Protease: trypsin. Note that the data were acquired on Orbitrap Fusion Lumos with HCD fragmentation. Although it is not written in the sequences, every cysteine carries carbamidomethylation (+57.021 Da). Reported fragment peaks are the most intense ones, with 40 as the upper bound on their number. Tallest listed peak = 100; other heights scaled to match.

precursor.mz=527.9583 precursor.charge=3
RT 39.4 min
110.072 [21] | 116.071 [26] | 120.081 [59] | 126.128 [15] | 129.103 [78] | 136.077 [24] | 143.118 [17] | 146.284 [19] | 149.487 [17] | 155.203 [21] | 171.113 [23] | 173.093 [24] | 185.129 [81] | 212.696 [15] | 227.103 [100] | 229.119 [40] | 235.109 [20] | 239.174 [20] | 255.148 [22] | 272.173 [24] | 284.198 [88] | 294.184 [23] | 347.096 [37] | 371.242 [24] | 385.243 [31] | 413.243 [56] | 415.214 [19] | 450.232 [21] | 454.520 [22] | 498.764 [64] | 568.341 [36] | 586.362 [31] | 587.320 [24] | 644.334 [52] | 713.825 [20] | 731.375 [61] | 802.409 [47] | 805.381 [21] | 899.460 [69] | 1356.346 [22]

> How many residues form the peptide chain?
The peptide is 16 residues long.

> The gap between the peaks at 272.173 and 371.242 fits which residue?
Subtraction gives 99.069, which matches the residue mass of valine (V) (99.068).

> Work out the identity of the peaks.
y2 +PR (272.173); y3 +V (371.242); y5 +SE (587.320); y6 +G (644.334); y7 +S (731.375); y8 +A (802.409); y9 +P (899.460); y9++ (450.232); y10++ +P (498.764); b6 (586.362); y2-NH3 (255.148); b6-H2O (568.341)

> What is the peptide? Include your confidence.
1. AKTALTPPASGSEVPR (prob. 0.99)

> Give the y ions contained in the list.
y2, y3, y5, y6, y7, y8, y9 and y10.

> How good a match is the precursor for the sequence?
Using the theoretical m/z of 527.9580, one obtains an error of +0.5 ppm.

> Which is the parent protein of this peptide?
Putative DNA-binding protein At1g48610 (At1g48610, Q94AD1), residues 2 to 17 (not unique: other genes encoding it, 3).